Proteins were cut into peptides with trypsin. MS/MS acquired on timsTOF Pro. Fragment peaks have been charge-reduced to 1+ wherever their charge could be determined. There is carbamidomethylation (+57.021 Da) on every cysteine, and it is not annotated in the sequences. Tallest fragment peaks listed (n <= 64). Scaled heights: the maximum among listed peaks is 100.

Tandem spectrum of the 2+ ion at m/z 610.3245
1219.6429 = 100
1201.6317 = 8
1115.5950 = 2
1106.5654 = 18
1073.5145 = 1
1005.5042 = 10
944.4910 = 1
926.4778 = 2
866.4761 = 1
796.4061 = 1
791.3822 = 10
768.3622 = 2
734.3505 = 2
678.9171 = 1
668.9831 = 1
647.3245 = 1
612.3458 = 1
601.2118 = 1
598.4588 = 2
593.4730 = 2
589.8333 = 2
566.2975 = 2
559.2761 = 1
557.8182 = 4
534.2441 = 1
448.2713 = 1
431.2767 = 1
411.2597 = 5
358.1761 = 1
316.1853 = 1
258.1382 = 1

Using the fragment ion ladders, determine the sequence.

From precursor m/z 610.3245 and charge 2+, the neutral mass comes to 1218.634 Da.

y series, read from the C-terminus, beginning at water plus a proton (19.018):
y 534.2441: +515.2263 = an unresolved gap
y 647.3245: +113.0804 = L/I
y 734.3505: +87.0260 = S
y 791.3822: +57.0317 = G
y 1005.5042: +214.1220 = a gap that could be L/I + T
y 1106.5654: +101.0612 = T
Delta mass, final y ion to intact peptide (MH+): 113.08 = L/I

Reading, N- to C-terminus: LT(214.1220 Da)GSL(515.2263 Da) (unresolved stretches are given as masses). I and L are not distinguished.

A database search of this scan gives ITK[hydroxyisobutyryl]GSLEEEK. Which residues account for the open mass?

214.1220 = K[hydroxyisobutyryl] (calculated 214.132)
515.2263 = EEEK (calculated 515.223)
The peptide's calculated mass is 1218.634 Da.

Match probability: 90%
Fragment assignments: 411.2597 -> b3-H2O+ | 534.2441 -> y4+ | 647.3245 -> y5+ | 734.3505 -> y6+ | 791.3822 -> y7+ | 926.4778 -> b8-H2O+ | 944.4910 -> b8+ | 1005.5042 -> y8+ | 1106.5654 -> y9+ | 1219.6429 -> precursor+